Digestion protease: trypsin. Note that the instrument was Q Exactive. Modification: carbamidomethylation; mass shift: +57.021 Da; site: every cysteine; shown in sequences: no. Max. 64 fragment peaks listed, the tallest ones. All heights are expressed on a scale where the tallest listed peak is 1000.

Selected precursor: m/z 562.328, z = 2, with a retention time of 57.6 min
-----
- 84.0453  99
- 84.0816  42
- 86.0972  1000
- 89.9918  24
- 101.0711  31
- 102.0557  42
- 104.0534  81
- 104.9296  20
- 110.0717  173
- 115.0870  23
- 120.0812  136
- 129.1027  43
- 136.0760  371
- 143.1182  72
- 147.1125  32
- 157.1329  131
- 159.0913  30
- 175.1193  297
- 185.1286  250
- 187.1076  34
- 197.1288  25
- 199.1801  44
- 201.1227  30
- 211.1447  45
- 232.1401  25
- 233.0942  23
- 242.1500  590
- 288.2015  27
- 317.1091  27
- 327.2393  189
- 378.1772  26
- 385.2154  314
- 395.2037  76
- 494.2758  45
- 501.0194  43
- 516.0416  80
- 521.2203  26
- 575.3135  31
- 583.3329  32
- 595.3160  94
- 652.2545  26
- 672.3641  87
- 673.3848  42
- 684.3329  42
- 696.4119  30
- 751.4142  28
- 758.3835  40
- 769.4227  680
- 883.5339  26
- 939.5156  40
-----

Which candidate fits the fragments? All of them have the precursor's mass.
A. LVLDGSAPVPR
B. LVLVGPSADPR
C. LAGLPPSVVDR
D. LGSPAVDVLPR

Option C. Totals of matched b and y ions: 1 for A, 1 for B, 8 for C and 1 for D.

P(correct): 0.99
Fragment matches: y1 +R (175.1193) | y5 (575.3135) | y6 +P (672.3641) | y7 +P (769.4227) | y7(2+) (385.2154) | y9 +GL (939.5156) | b2 +LA (185.1286) | b3 +G (242.1500) | y7-18 (751.4142) | a2 (157.1329) | internal-SV (187.1076) | internal-LP (211.1447) | imm(L/I) (86.0972)